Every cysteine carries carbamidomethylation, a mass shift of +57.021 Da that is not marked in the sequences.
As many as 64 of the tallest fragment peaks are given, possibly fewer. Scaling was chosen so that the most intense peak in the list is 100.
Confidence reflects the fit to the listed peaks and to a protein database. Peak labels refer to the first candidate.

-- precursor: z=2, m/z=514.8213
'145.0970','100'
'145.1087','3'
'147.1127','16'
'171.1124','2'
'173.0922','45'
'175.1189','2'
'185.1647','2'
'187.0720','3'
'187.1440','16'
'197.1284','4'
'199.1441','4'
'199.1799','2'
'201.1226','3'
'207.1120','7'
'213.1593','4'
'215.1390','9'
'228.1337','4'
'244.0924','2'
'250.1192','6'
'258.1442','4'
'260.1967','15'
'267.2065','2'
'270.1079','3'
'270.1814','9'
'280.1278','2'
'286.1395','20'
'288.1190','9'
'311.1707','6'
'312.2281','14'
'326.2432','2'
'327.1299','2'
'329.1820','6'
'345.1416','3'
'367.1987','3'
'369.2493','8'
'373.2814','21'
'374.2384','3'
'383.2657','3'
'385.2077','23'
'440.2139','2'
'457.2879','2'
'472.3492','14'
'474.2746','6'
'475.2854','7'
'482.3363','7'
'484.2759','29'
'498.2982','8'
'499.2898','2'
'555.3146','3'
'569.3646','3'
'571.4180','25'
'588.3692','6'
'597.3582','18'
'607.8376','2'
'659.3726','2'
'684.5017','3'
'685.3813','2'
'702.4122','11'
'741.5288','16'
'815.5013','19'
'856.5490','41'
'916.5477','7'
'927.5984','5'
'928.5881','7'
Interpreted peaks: 145.0970 a2; 147.1127 y1; 171.1124 internal-GI; 173.0922 b2; 185.1647 internal-IV-CO; 187.0720 internal-AN(+0.98); 199.1441 internal-VV; 213.1593 internal-IV; 244.0924 internal-AN(+0.98)G; 260.1967 y2; 270.1079 b3-H2O; 270.1814 internal-GIV; 286.1395 internal-N(+0.98)GI; 288.1190 b3; 312.2281 internal-IVV; 326.2432 internal-VLI; 327.1299 b4-H2O; 345.1416 b4; 369.2493 internal-GIVV; 373.2814 y3; 385.2077 internal-N(+0.98)GIV; 440.2139 b5-H2O; 472.3492 y4; 571.4180 y5; 684.5017 y6; 741.5288 y7; 856.5490 y8
Best candidate: TAN(+0.98)GIVVLIK
Confidence: 0.99
Molecular formula: C47H85N11O14
Precursor error: +0.3 ppm
Bond coverage: 8 of 9
Species: Bdellovibrio bacteriovorus
Residues whose order the peaks leave open: T1-A2

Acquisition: Sample conditions: organism: Bdellovibrio bacteriovorus; material: cells; extract: whole cell extract; method: Q Exactive, HCD, 120 min gradient. The protein sample was treated with trypsin for digestion. The fragmentation method was HCD.